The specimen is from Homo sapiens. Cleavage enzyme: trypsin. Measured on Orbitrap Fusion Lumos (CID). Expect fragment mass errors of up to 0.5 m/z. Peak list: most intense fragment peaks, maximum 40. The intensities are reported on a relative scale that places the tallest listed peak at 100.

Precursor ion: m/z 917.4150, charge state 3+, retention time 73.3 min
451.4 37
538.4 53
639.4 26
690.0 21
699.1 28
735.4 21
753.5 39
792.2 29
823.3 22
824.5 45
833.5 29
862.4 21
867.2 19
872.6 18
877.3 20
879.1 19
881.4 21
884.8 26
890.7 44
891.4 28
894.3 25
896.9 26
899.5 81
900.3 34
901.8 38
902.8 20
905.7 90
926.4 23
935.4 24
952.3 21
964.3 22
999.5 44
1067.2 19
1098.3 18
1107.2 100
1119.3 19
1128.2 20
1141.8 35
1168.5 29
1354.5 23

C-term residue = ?
Residue: lysine (K).

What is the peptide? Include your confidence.
NDTFEDTEDTWDSELQANTSK(tmtpro)
Chance of being right: 0.99

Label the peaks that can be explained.
451.4: y1; 538.4: y2; 639.4: y3; 690.0: y10-H2O(2+); 699.1: y10(2+); 735.4: b12(2+); 753.5: y4; 792.2: y11(2+); 823.3: b7; 824.5: y5; 833.5: y12-H2O(2+); 935.4: b8-NH3 or y6-NH3; 952.3: b8; 964.3: b16(2+) or y14(2+); 999.5: b17(2+); 1107.2: b19(2+); 1128.2: y17-H2O(2+); 1141.8: b20-H2O(2+); 1168.5: b10; 1354.5: b11